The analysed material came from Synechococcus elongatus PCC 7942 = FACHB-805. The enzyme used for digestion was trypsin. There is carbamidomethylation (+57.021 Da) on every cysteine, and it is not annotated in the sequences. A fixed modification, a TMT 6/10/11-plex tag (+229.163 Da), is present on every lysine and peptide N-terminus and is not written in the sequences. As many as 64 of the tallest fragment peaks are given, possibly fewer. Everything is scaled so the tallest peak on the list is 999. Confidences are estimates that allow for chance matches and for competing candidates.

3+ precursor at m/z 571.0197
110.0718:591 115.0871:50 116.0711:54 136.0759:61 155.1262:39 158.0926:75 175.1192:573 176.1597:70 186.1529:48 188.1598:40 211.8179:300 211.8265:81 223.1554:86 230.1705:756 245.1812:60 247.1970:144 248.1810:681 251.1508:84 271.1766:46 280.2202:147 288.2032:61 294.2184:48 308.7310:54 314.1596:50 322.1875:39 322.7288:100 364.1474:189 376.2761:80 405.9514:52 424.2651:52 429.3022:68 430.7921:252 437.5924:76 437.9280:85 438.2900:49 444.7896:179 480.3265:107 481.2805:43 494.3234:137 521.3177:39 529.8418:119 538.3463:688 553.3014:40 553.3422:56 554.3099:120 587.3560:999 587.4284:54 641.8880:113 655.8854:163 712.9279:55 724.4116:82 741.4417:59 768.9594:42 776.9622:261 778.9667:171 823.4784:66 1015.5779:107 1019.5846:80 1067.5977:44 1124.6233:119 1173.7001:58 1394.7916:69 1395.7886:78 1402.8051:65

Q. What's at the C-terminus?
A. The residue is arginine (R).

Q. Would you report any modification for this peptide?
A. No modification to report.

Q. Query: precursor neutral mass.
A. 1710.037 Da, calculated as (m/z − 1.00728) × 3.

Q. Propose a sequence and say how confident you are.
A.
- KGPFVADHLLR, 0.99

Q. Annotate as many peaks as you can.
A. b(7)^2 = 587.3560, cleaved tag = 230.1705, y(4) = 538.3463, immonium H = 110.0718, y(1) = 175.1192, b(4)^2 = 444.7896, b(8)^2 = 655.8854, b(5)^2 = 494.3234, y(10) = 1124.6233, b(6)^2 = 529.8418, b(2)^2 = 322.7288, internal HL-CO = 223.1554, internal HL = 251.1508, y(6) = 724.4116, y(1)-NH3 = 158.0926, y(7) = 823.4784, y(2) = 288.2032, b(7) = 1173.7001, b(1) = 587.4284, b(1)^2 = 294.2184, y(2)-NH3 = 271.1766, y(9) = 1067.5977, y(4)-NH3 = 521.3177

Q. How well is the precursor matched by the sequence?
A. That is an error of +1.5 ppm, since the calculated m/z is 571.0188.